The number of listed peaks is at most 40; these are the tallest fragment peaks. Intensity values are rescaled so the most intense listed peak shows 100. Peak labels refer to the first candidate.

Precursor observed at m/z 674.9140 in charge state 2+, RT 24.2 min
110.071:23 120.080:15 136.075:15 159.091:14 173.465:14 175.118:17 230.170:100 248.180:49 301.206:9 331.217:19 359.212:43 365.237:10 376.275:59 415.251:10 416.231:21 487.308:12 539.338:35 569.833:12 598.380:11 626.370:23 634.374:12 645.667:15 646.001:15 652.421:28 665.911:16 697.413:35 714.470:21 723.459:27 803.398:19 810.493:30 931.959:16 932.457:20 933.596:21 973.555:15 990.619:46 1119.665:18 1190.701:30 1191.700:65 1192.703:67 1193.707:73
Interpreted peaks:
* 376.275 = y1 +K[+229.1629]
* 539.338 = y2 +Y
* 652.421 = y3 +L
* 723.459 = y4 +A
* 933.596 = y6 +PL
* 990.619 = y7 +G
* 359.212 = b1 +[+229.1629]-E
* 416.231 = b2 +G
* 626.370 = b4 +PL
* 697.413 = b5 +A
* 810.493 = b6 +L
* 973.555 = b7 +Y
* 331.217 = a1
* 598.380 = a4
* 665.911 = parent-H2O²⁺
* 136.075 = imm. Y
* 230.170 = tag ion
ID: [+229.1629]-EGPLALYK[+229.1629] - high
PTMs: a TMT 6/10/11-plex tag on the N-terminus and a TMT 6/10/11-plex tag on K8 | Chemical formula: C58[13C]8H107N11[15N]2O16 | Theoretical neutral mass: 1347.8168 Da | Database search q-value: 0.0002 | Protein match: Putative mitochondrial succinate-fumarate transporter protein (CTHT_0021790, G0S3M5) | Position in protein: 68-75 | Taxon: Chaetomium thermophilum | Residues whose order the peaks leave open: P3-L4

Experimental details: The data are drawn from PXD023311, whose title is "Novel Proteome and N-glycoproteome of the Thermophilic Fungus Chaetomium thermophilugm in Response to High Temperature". The sample derives from Thermochaetoides thermophila. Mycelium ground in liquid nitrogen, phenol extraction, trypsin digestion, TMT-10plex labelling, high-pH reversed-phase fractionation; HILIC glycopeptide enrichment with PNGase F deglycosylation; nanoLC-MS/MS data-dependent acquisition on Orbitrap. Conditions of this sample: strain: CGMCC 3.17990; material: mycelium; medium: CCM medium; time: 3 days growth; temperature: 30, 50 and 55 °C mixed in one TMT set; fraction: 10. For digestion, trypsin was used. Data were collected with HCD fragmentation on Q Exactive Plus.